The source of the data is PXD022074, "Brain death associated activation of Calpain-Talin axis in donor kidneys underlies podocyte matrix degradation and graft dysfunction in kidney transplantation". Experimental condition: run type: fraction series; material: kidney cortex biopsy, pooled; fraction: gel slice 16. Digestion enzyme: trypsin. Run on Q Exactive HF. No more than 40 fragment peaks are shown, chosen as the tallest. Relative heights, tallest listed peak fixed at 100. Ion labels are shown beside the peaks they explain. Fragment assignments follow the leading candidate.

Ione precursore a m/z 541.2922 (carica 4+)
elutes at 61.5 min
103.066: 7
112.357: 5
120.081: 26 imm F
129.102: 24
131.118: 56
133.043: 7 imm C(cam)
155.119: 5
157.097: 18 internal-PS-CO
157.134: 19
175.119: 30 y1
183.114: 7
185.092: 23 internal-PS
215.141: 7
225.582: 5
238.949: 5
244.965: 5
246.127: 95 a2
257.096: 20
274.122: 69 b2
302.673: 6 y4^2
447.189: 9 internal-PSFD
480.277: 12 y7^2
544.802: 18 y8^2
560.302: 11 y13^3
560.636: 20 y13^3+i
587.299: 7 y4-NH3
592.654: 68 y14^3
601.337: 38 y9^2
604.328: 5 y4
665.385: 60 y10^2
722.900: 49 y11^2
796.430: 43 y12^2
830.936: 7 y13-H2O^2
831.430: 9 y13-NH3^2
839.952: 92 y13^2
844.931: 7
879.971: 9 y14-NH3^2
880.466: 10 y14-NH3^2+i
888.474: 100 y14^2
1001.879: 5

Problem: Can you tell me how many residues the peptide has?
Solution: Peptide length = 17 residues.

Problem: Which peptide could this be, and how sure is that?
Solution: LC[Carbamidomethyl]LPSFDKLELLEC[Carbamidomethyl]IRR, probability 99%

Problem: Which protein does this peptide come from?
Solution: Branched-chain-amino-acid aminotransferase, mitochondrial (BCAT2, O15382), residues 134 to 150.